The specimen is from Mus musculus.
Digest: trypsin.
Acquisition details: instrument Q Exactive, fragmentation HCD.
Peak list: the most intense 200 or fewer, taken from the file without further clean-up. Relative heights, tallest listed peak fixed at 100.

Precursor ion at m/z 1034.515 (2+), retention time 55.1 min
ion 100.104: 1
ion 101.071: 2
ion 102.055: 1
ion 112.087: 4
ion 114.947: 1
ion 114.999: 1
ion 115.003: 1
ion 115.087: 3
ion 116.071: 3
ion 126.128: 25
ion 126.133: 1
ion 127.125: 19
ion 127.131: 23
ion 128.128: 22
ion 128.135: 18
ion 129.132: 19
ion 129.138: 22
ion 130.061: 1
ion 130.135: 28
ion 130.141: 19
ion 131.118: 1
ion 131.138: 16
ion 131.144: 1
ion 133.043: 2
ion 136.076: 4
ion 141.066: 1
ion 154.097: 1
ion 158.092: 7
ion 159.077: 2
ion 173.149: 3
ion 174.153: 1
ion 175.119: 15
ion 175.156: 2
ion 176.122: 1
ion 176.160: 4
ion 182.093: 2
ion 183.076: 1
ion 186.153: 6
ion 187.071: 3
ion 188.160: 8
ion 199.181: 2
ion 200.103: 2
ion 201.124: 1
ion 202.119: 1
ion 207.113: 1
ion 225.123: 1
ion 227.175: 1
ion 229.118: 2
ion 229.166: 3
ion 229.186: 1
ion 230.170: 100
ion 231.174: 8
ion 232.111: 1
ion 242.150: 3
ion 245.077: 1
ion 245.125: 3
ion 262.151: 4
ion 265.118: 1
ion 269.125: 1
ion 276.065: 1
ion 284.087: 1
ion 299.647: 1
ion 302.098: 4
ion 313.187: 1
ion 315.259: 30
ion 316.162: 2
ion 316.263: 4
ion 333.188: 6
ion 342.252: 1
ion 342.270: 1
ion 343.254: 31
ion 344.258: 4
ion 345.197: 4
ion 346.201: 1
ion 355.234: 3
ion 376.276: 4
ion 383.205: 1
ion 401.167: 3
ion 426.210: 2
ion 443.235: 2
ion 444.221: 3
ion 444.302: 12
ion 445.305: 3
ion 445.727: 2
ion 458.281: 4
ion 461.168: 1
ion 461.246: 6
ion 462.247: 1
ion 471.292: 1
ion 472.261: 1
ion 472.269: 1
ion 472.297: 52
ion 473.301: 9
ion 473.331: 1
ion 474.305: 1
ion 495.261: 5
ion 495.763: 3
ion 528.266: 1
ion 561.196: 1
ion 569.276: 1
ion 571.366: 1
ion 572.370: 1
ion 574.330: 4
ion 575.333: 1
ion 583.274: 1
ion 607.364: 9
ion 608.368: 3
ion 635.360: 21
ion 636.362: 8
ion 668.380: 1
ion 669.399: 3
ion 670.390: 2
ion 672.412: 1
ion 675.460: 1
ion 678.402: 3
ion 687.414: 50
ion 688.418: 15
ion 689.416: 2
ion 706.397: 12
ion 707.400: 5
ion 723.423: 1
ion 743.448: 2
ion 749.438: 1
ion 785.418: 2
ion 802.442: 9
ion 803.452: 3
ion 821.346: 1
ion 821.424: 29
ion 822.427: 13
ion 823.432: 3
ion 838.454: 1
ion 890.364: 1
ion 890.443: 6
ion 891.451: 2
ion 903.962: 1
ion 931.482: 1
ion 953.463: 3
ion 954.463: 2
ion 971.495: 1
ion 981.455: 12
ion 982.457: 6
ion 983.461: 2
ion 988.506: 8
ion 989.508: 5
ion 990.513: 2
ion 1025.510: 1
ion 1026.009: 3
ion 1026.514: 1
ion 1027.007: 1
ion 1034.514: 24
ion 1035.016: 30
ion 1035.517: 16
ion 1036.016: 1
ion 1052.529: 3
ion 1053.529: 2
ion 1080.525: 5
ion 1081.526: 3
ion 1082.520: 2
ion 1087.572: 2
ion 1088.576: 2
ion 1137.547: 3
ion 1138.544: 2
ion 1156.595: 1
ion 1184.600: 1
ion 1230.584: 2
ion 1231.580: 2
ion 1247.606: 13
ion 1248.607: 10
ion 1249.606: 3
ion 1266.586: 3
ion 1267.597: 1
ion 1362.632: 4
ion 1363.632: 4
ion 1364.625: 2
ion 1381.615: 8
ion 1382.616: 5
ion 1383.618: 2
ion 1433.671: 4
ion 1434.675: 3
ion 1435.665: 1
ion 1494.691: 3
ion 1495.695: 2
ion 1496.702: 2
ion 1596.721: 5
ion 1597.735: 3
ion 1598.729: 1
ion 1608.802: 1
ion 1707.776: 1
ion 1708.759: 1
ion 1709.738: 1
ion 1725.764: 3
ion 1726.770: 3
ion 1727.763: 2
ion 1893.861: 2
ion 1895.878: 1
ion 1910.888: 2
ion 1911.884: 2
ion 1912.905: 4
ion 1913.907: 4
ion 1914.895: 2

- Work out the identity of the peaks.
  imm Q at 101.071, imm E at 102.055, imm R-NH3 at 112.087, reporter ion at 126.128, reporter ion at 126.133, reporter ion at 127.125, reporter ion at 127.131, reporter ion at 128.128, reporter ion at 128.135, reporter ion at 129.132, reporter ion at 129.138, reporter ion at 130.135, reporter ion at 130.141, reporter ion at 131.138, reporter ion at 131.144, imm C(cam) at 133.043, imm Y at 136.076, int(AS-H2O) at 141.066, y1-NH3 at 158.092, int(AS) at 159.077, y1 at 175.119, y1 iso1 at 176.122, int(AD) at 187.071, int(LL-CO) at 199.181, int(QA) at 200.103, int(DL-CO) at 201.124, int(LL) at 227.175, int(DL) at 229.118, whole tag at 230.170, whole tag iso1 at 231.174, int(LQ) at 242.150, int(ED) at 245.077, y2-NH3 at 245.125, y2 at 262.151, int(DC(+57.02)) at 276.065, int(GED-H2O) at 284.087, int(GED) at 302.098, int(LQA) at 313.187, a1 at 315.259, y3-NH3 at 316.162, a1 iso1 at 316.263, y3 at 333.188, b1 at 343.254, b1 iso1 at 344.258, int(LLQ) at 355.234, int(VGED) at 401.167, y4-H2O at 443.235, y4-NH3 at 444.221, a2 at 444.302, a2 iso1 at 445.305, y4 at 461.246, y4 iso1 at 462.247, b2 at 472.297, b2 iso1 at 473.301, b2 iso2 at 474.305, y5 at 574.330, y5 iso1 at 575.333, a3 at 607.364, a3 iso1 at 608.368, b3 at 635.360, b3 iso1 at 636.362, y6-H2O at 669.399, y6-NH3 at 670.390, a4 at 678.402, y6 at 687.414, y6 iso1 at 688.418, y6 iso2 at 689.416, b4 at 706.397, b4 iso1 at 707.400, y7-NH3 at 785.418, y7 at 802.442, y7 iso1 at 803.452, b5 at 821.424, b5 iso1 at 822.427, b5 iso2 at 823.432, y8 at 931.482, a6 at 953.463, a6 iso1 at 954.463, b6 at 981.455, b6 iso1 at 982.457, b6 iso2 at 983.461, y9 at 988.506, y9 iso1 at 989.508, y9 iso2 at 990.513, parent-H2O++ at 1025.510, parent-NH3++ at 1026.009, parent-NH3++ iso1 at 1026.514, parent-NH3++ iso2 at 1027.007, parent++ at 1034.514, parent++ iso1 at 1035.016, parent++ iso2 at 1035.517, parent++ iso3 at 1036.016, a7 at 1052.529, a7 iso1 at 1053.529, b7 at 1080.525, b7 iso1 at 1081.526, b7 iso2 at 1082.520, y10 at 1087.572, y10 iso1 at 1088.576, b8 at 1137.547, b8 iso1 at 1138.544, y11-NH3 at 1230.584, y11-NH3 iso1 at 1231.580, y11 at 1247.606, y11 iso1 at 1248.607, y11 iso2 at 1249.606, b9 at 1266.586, b9 iso1 at 1267.597, y12 at 1362.632, y12 iso1 at 1363.632, y12 iso2 at 1364.625, b10 at 1381.615, b10 iso1 at 1382.616, b10 iso2 at 1383.618, y13 at 1433.671, y13 iso1 at 1434.675, b11 at 1494.691, b11 iso1 at 1495.695, b11 iso2 at 1496.702, y14 at 1596.721, y14 iso1 at 1597.735, y14 iso2 at 1598.729, y15-H2O at 1707.776, y15-NH3 at 1708.759, y15 at 1725.764, y15 iso1 at 1726.770, y15 iso2 at 1727.763

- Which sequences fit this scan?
  (+229.16)-IEYADC(+57.02)VGEDLLQASR 0.99
Likely also present: (+229.16)-DLLTAYYDVDYEK(+229.16) [z=2] - y1 at 376.276, b2 at 458.281, b3 at 571.366, y3 at 668.380, b4 at 672.412, b5 at 743.448, b8 at 1184.600, y11 at 1608.802